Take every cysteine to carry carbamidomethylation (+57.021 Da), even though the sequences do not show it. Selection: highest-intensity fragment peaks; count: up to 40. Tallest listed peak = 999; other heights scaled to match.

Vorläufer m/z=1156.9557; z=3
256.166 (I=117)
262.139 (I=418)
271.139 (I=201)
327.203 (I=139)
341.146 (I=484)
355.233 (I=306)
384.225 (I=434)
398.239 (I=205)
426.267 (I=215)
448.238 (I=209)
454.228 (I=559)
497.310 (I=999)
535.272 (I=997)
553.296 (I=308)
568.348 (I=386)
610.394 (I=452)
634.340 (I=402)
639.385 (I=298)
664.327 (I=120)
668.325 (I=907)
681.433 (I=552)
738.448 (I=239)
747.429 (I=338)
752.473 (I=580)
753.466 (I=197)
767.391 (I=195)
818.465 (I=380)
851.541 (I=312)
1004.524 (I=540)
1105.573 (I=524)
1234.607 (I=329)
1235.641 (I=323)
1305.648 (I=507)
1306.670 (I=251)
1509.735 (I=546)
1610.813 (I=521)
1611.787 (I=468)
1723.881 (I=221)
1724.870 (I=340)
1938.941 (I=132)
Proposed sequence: IIQAALAAVGAPENLVDVITGFAETGEALVSSVDK
Match probability: 99%
Not ruled out: n/a
Theoretical neutral mass: 3467.8399 Da
Explained intensity: 82%
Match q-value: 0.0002
Neutral mass: 3467.845 Da
Assigned peaks: y2 (262.139); y4 (448.238); y5 (535.272); y6 (634.340); y7 (747.429); y8 (818.465); y10 (1004.524); y11 (1105.573); y11^2+ (553.296); y12 (1234.607); y13 (1305.648); y15 (1509.735); y16 (1610.813); y17 (1723.881); b3 (355.233); b4 (426.267); b5 (497.310); b6 (610.394); b7 (681.433); b8 (752.473); b9 (851.541); int(AAL) (256.166); int(QAA) (271.139); int(NLV) (327.203); int(PEN) (341.146); int(IQAA) (384.225); int(PENL) (454.228); int(PENLVD) (668.325); y17 13C (1724.870)

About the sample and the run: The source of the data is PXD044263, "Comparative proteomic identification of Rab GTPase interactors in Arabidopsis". Sampled organism(s): Arabidopsis thaliana. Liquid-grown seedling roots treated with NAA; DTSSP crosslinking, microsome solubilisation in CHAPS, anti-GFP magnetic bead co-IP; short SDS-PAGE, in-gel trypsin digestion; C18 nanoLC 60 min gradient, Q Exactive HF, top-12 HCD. Experimental condition: strain: Col-0; material: roots; treatment: naphthyl acetic acid; dose: 5 µM; time: 3 days after treatment (17 days growth); medium: 0.3x Murashige and Skoog, 1% sucrose, liquid; extract: anti-GFP co-immunoprecipitation of crosslinked microsomes. The protein sample was treated with trypsin for digestion.